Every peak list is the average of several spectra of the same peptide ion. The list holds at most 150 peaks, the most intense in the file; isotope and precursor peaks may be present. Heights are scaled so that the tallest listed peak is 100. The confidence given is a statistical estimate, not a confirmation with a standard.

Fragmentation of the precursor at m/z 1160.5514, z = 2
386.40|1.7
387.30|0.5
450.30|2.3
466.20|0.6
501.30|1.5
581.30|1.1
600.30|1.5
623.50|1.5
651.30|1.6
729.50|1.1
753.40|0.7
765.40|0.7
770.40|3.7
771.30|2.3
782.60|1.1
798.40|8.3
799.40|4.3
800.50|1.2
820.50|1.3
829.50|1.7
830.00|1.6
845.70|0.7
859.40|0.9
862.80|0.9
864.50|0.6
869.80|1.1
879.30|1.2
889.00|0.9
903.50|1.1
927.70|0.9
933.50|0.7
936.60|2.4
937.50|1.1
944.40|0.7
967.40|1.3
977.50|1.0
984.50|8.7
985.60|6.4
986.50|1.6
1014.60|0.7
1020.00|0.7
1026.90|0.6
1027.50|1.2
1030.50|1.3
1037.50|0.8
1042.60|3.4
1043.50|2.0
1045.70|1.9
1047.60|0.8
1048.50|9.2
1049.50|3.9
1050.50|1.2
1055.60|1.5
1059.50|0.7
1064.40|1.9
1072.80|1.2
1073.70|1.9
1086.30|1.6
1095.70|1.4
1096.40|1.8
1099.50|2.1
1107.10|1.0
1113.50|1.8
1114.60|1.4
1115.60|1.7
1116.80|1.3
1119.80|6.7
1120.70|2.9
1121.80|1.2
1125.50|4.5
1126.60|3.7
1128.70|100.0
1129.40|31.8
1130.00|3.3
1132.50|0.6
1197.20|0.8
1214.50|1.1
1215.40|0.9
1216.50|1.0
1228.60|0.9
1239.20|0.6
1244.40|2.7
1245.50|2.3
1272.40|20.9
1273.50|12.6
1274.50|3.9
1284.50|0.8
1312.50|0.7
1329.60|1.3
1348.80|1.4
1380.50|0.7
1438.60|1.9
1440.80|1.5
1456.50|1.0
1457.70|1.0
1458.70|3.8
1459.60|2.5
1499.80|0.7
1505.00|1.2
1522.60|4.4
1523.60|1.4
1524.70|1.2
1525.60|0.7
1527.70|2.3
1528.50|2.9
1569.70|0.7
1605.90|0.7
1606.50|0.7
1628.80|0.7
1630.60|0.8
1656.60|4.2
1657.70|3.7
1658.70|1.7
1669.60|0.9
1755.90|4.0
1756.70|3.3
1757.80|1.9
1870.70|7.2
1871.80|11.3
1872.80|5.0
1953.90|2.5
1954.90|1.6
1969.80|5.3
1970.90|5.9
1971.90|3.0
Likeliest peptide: FRPSYFPFTEPSAEVDVM(ox)GK
Chance of being right: 99%
Not ruled out: none
PTMs: oxidation on M18; Elemental formula: C107H154N24O32S; Calculated mass: 2319.0882 Da; Intensity explained: 27%; Protein's organism: Escherichia coli; Order not fixed by the main ion series: F1-F6, P7-F8, T9-E10, P11-A13, M18-K20
What each peak is: y4 450.30, a6 770.40, b6 798.40, b6 M+1 799.40, b8 1042.60, b8 M+1 1043.50, y10 1048.50, y10 M+1 1049.50, b9-H2O 1125.50, b10 1272.40, b10 M+1 1273.50, y14 1522.60, y14 M+1 1523.60, b13 1527.70, b14 1656.60, b14 M+1 1657.70, b15 1755.90, b16 1870.70, b17 1969.80, b17 M+1 1970.90

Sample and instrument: Organism: Escherichia coli. Fragmentation type: CID. Low-resolution MS/MS; allow 0.5 m/z on fragment masses.